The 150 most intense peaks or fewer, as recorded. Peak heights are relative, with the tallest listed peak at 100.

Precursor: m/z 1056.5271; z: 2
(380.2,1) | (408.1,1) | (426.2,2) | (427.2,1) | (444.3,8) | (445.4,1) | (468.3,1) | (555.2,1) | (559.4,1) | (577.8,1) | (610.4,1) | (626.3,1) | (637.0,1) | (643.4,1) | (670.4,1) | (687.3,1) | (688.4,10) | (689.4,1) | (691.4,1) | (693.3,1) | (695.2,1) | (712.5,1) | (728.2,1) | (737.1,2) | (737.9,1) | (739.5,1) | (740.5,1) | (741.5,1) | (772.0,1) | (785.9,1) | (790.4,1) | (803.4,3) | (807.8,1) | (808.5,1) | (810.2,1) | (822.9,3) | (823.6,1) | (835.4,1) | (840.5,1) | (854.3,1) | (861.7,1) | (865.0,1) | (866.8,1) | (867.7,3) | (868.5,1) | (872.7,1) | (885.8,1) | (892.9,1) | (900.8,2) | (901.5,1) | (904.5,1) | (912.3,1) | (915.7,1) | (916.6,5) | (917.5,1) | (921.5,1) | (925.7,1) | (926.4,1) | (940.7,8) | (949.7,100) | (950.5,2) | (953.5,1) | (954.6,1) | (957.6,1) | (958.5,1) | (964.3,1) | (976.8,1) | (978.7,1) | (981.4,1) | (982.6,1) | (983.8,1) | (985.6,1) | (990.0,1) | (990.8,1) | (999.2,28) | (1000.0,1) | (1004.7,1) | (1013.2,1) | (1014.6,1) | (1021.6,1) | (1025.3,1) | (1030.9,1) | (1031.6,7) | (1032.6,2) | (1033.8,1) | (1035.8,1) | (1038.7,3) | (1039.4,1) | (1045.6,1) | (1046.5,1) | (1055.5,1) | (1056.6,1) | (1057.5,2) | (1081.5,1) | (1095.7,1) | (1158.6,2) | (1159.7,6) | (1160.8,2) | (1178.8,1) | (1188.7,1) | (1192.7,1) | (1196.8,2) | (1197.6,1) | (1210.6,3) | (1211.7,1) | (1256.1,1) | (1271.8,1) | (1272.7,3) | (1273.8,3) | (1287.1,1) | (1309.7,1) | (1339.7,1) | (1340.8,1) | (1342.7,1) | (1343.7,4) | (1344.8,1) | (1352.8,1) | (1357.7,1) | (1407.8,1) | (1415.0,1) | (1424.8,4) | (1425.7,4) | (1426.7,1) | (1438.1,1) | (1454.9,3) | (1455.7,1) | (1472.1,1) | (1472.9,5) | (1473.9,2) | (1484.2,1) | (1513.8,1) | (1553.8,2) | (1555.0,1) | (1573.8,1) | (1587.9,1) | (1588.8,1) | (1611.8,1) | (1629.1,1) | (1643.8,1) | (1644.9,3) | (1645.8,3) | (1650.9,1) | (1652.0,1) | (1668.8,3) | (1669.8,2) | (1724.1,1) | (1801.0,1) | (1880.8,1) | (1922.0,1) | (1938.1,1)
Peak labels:
y4	444.3
y4 13C	445.4
y6	688.4
y6 13C	689.4
y13²⁺	737.1
y7	803.4
y15²⁺	822.9
y8	916.6
y8 13C	917.5
y18-H2O²⁺	940.7
y18²⁺	949.7
y19²⁺	999.2
y9	1031.6
y9 13C	1032.6
y10	1159.7
y10 13C	1160.8
y11	1272.7
y11 13C	1273.8
y12	1343.7
y12 13C	1344.8
b14	1424.8
b14 13C	1425.7
y13-H2O	1454.9
y13	1472.9
y13 13C	1473.9
b15	1553.8
b15 13C	1555.0
y15	1644.9
y15 13C	1645.8
b16	1668.8
b16 13C	1669.8
Proposed peptide: DVPGVGDEALKDLDEN(+0.98)GVIR
Assignment confidence: firm
Mods: deamidation on N16
Formula: C89H146N24O35
Calculated mass: 2111.0382 Da
Precursor error: +0.7 ppm
Share of listed intensity explained: 72%
From protein: DNA-directed RNA polymerase subunit beta (rpoB, A0A1M5ZRY5)
Position in protein: 834-853
Organism: Butyrivibrio fibrisolvens
Precursor neutral mass: 2111.040 Da

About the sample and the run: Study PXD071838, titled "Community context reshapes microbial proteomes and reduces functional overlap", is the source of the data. Proteins were subjected to digestion with trypsin. Fragmentation by CID. MS2 resolution: low (0.5 m/z tolerance).